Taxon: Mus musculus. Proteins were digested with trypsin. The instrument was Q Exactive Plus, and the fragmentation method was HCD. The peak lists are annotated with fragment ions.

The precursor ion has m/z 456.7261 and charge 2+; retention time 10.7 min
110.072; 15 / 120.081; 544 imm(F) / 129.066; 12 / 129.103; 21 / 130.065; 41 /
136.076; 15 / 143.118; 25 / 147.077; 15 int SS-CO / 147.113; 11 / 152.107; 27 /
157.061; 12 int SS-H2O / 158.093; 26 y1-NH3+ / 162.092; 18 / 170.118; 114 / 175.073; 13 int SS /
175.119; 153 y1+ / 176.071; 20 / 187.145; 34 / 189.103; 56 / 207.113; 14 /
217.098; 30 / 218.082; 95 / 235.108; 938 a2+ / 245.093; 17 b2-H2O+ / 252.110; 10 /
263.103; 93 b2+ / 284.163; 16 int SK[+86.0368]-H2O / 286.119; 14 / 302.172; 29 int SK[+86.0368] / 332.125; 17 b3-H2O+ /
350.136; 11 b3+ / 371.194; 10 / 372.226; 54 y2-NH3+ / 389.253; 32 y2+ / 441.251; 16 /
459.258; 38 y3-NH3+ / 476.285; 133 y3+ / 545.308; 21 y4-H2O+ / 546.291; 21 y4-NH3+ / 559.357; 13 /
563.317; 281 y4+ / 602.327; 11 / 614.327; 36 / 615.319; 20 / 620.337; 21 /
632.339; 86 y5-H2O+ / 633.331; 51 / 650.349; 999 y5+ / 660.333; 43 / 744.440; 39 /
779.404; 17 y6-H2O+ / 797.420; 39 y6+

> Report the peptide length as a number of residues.
A total of 7 residues.

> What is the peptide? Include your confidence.
DFSSSK[+86.0368]R
How sure: good, 90%

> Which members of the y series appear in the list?
y1, y2, y3, y4, y5 and y6.

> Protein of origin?
Syntaxin-binding protein 1 (Stxbp1, O08599), residues 309 to 315.

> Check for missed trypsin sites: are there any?
Count: 0.

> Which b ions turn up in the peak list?
b2 and b3.